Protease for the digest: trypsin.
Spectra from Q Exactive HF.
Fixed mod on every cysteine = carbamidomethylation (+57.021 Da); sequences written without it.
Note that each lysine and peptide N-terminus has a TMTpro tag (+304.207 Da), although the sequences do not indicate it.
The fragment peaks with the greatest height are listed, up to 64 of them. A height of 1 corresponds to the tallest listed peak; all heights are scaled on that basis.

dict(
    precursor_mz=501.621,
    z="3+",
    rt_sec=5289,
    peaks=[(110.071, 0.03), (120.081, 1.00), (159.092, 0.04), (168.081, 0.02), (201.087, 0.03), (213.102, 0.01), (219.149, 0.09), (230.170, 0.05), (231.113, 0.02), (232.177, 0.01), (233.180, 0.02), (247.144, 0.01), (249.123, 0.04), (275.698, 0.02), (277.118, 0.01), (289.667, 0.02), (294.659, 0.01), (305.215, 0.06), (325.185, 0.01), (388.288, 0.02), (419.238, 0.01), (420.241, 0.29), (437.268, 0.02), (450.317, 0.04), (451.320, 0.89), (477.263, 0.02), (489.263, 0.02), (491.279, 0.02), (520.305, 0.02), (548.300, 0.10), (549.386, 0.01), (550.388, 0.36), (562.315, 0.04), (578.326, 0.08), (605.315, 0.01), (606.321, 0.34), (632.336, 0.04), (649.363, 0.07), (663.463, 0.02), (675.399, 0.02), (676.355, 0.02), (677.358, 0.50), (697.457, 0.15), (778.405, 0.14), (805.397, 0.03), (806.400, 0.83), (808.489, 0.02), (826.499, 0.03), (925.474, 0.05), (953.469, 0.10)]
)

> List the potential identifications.
DWAEFVK
Assignment confidence: near certain

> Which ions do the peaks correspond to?
120.081 is immonium F | 159.092 is immonium W | 201.087 is internal AE | 219.149 is internal FV-CO | 247.144 is internal FV | 249.123 is internal EF-CO | 275.698 is y2^2 | 277.118 is internal EF | 305.215 is whole tag | 420.241 is b1 | 451.320 is y1 | 550.388 is y2 | 578.326 is a2 | 606.321 is b2 | 649.363 is a3 | 677.358 is b3 | 697.457 is y3 | 778.405 is a4 | 806.400 is b4 | 808.489 is y4-H2O | 826.499 is y4 | 925.474 is a5 | 953.469 is b5

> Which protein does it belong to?
Dynein axonemal light chain 1 (Dnal1, A0A096MJZ0), residues 129 to 135.

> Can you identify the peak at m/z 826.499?
The signal at m/z 826.499 corresponds to y4, namely the last 4 residues (EFVK), charge 1+.

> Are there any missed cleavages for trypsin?
No site was missed.